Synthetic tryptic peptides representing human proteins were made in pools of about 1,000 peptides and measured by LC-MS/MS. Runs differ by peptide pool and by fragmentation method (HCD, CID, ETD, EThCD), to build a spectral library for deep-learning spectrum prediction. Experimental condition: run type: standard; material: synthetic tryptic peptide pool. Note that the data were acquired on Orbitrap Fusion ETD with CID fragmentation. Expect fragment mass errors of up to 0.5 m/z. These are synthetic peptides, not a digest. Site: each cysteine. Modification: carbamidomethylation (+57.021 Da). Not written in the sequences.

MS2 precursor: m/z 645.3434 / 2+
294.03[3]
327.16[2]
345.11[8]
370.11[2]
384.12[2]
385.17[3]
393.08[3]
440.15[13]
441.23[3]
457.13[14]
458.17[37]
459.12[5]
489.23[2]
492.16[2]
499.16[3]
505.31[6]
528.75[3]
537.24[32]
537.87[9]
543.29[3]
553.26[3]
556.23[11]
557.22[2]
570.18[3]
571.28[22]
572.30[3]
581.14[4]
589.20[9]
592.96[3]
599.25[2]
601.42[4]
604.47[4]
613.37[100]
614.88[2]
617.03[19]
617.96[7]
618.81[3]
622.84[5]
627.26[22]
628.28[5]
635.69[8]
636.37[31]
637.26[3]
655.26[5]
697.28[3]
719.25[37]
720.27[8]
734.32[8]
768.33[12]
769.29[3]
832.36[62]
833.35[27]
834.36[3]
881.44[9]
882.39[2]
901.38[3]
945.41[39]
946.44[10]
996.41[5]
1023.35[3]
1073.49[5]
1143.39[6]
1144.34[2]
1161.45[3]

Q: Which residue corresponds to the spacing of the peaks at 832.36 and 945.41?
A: That is a gap of 113.05, so it matches leucine or isoleucine (L/I) (residue mass 113.08).

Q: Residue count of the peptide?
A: Number of residues: 10.

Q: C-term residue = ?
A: That is lysine (K).

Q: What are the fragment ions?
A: y6 832.36, y7 945.41, b4 458.17, y5 719.25, y8 2+ 537.24, p-H2O 2+ 636.37, b5 571.28, y3 457.13, b4-H2O or y3-NH3 440.15, y4 556.23, y7 iso1 946.44, y5 iso1 720.27, b6 734.32, b3 345.11, b4 iso1 459.12, y8 1073.49, b8 996.41, a5 543.29, b5-H2O 553.26, y2 294.03, b5 iso1 572.30, b3-H2O 327.16, y4 iso1 557.22

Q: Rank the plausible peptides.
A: SEKIIYVYM(ox)K (very high)

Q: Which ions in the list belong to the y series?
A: y2, y3, y4, y5, y6, y7 and y8.